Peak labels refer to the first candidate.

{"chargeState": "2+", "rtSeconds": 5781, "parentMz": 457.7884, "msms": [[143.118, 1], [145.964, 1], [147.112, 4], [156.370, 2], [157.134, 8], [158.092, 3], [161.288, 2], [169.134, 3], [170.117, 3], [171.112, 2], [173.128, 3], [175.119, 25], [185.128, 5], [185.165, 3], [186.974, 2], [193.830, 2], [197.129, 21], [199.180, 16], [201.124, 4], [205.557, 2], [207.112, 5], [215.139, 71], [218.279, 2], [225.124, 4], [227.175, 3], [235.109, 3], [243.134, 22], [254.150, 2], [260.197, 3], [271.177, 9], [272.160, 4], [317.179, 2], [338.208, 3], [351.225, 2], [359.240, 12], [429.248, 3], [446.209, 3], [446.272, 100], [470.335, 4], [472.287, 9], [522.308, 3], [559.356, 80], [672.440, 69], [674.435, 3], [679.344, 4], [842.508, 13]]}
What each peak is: y4 446.272, y5 559.356, a2 215.139, y6 672.440, y1 175.119, b2 243.134, int II-28 199.180, y3 359.240, y2-17 271.177, int AL-28 157.134, int AL 185.128, int ISA 272.160, b2-18 225.124, int IS 201.124, y4-17 429.248, int IS-28 173.128, y1-17 158.092, int II 227.175, b3-18 338.208, int ISA-18 254.150
Best hit: EIIISALR (0.99)
Modifications: none
Theoretical neutral mass: 913.5597 Da
Precursor error: +2.8 ppm
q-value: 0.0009
Protein match: CDP-diacylglycerol--glycerol-3-phosphate 3-phosphatidyltransferase (pgsA, P0ABG0)
Location: 102-109
Organism: Escherichia coli
Neutral mass: 913.562 Da

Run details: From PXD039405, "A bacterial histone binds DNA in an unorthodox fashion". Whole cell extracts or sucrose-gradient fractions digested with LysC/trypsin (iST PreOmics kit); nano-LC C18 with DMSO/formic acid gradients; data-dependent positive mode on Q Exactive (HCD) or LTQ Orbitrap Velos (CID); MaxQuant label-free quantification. The sample: organism: Bdellovibrio bacteriovorus; material: cells; extract: whole cell extract; method: Q Exactive, HCD, 120 min gradient. Proteins were cut into peptides with trypsin. Fragmentation type: HCD.